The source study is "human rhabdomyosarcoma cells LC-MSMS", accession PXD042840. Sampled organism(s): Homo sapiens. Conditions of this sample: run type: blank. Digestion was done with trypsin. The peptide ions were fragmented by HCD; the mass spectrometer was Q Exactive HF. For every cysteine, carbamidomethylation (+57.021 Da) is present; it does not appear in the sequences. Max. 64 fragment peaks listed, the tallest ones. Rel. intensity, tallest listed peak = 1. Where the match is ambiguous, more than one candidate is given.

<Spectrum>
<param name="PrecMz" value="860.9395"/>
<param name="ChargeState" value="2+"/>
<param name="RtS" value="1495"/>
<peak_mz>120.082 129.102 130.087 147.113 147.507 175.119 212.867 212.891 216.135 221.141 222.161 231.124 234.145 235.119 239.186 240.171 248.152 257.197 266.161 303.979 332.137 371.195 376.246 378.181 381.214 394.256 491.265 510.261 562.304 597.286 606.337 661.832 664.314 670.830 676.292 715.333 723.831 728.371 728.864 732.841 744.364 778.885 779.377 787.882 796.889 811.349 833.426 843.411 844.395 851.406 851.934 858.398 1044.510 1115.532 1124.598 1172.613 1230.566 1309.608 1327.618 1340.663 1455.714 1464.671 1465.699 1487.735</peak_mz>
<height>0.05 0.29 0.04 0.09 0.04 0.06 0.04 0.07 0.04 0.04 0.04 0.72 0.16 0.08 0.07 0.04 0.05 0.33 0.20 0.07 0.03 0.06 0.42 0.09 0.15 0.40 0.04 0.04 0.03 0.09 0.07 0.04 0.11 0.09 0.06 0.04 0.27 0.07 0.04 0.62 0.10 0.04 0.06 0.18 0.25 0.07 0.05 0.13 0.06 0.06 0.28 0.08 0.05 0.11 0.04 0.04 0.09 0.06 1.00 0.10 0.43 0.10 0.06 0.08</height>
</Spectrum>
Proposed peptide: KKHPDASVNFSEFSK (99%)
Mods: none | Elemental formula: C77H117N21O24 | Calculated monoisotopic mass: 1719.8580 Da | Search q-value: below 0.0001 | Protein match: High mobility group protein B1 (HMGB1, P09429) | Protein positions: 29-43 | Observed mass: 1719.864 Da | Order not shown by the fragments: S7-V8
Assigned peaks:
y1 +K 147.113
y2 +S 234.145
y3 +F 381.214
y4 +E 510.261
y5 +S 597.286
y6 +F 744.364
y7 +N 858.398
y9 +SV 1044.510
y10 +A 1115.532
y11 +D 1230.566
y12 +P 1327.618
y12++ 664.314
y13 +H 1464.671
y13++ 732.841
y14++ +K 796.889
b2 +KK 257.197
b3 +H 394.256
b5 +PD 606.337
b10 1124.598
b12 +SE 1340.663
b12++ 670.830
b13 +F 1487.735
b14++ +S 787.882
y1-H2O 129.102
y1-NH3 130.087
y2-H2O 216.135
y12-H2O 1309.608
y13-H2O++ 723.831
b2-H2O 239.186
b2-NH3 240.171
b3-H2O 376.246
b12-H2O++ 661.832
b14-H2O++ 778.885
b14-NH3++ 779.377
parent-H2O++ 851.934
internal-HP 235.119
internal-KH 266.161
immonium F 120.082